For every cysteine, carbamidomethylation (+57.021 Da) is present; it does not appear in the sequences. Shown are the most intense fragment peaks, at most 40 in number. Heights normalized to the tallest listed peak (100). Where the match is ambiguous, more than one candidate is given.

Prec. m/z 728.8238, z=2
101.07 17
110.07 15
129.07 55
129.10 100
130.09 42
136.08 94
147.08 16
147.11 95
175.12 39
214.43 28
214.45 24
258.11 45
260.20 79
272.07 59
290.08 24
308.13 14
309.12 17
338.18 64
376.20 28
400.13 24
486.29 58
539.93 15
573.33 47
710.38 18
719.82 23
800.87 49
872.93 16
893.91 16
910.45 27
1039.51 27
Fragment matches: y1 (147.11); y2 (260.20); y4 (486.29); y5 (573.33); y6 (710.38); y8 (910.45); y9 (1039.51); b2 (290.08); y1-H2O (129.10); y1-NH3 (130.09); b2-H2O (272.07); b3-H2O (400.13); precursor-H2O++ (719.82); internal-QE (258.11); Imm-Q (101.07); Imm-H (110.07)
Best match: ECQEAEHSPELK
Confidence: very strong
Could also be: none
Chemical formula: C59H93N17O24S
Theoretical neutral mass: 1455.6300 Da
Precursor error: +2.1 ppm
Matched intensity: 60%
Cleavages seen: 8 of 11
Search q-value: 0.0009
Protein: Tr-type G domain-containing protein (DPMN_107685, A0A9D4K7C8)

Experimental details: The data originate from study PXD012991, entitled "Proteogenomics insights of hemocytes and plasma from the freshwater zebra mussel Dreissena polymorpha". The sample was taken from Dreissena polymorpha. Cleavage enzyme: trypsin. Note that the instrument was Q Exactive.